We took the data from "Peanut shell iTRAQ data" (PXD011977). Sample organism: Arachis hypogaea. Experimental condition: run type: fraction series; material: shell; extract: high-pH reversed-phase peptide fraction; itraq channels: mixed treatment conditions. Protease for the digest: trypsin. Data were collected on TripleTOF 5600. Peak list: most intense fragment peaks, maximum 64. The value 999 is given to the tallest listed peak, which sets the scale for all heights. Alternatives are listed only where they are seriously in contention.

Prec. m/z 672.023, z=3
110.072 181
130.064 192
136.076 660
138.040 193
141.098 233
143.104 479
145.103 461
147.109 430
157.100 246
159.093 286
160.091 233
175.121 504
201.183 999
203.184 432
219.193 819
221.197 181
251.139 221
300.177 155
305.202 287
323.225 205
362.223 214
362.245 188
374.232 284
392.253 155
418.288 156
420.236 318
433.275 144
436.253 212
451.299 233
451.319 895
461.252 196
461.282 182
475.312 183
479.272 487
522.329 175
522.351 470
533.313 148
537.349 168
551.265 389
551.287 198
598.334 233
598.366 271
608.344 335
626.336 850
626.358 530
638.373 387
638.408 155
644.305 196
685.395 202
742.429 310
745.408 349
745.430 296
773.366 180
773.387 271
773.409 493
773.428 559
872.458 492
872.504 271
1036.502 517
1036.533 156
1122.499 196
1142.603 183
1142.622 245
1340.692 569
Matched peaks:
y1+ 451.32
b3+ 626.34
imm. Y 136.08
b4+ 773.41
b2+ 479.27
y2+ 522.35
a4+ 745.41
b3-H2O+ 608.34
y5-H2O++ 420.24
y4+ 742.43
a3+ 598.33
y8+ 1142.60
Rank 1: [iTRAQ8plex]-SSFFVPSTDGYAK[iTRAQ8plex] (confidence 0.99)
Modified residues: an iTRAQ 8-plex tag on the N-terminus and an iTRAQ 8-plex tag on K13
Formula: C79[13C]14H140N20[15N]2O27
Cleavages seen: 7 of 12
Neutral mass: 2013.047 Da